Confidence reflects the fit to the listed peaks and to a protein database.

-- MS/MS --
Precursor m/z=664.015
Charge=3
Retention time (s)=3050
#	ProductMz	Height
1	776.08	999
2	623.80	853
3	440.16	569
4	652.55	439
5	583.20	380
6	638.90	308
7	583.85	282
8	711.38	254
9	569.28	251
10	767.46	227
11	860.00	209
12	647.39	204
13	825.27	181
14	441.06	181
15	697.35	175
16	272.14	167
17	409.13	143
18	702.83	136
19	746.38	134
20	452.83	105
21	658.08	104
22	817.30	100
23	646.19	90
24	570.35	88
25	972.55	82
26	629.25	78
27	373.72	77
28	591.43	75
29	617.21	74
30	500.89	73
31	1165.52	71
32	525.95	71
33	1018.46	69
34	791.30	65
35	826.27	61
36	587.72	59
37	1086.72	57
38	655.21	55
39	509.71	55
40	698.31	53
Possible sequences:
  [TMTpro]-ALGAEASNFQQEPAPR [high]
Modified residues: a TMTpro tag on the N-terminus
Theoretical neutral mass: 1989.0240 Da
Bonds covered: 10 of 15
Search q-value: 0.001
Species: Homo sapiens
Interpreted peaks:
- 776.08: b12^2
- 440.16: y4
- 583.20: b9^2
- 711.38: b11^2
- 569.28: y5
- 860.00: b14^2
- 647.39: b10^2
- 825.27: y7
- 441.06: y4+i
- 697.35: y6
- 272.14: y2
- 702.83: b11-H2O^2 or b11-NH3^2
- 746.38: b5
- 452.83: b7^2
- 658.08: precursor-H2O^3
- 817.30: b6
- 570.35: y5+i
- 972.55: y8
- 373.72: b5^2
- 617.21: b4
- 500.89: b8-H2O^2
- 1165.52: b9
- 1018.46: b8
- 826.27: y7+i
- 587.72: y10^2
- 509.71: b8^2
- 698.31: y6+i

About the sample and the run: Taxonomy: Homo sapiens. Enzyme: trypsin. The mass spectrometer used was Orbitrap Fusion Lumos, with CID as the fragmentation method. Fragment masses are of low resolution, good to about 0.5 m/z.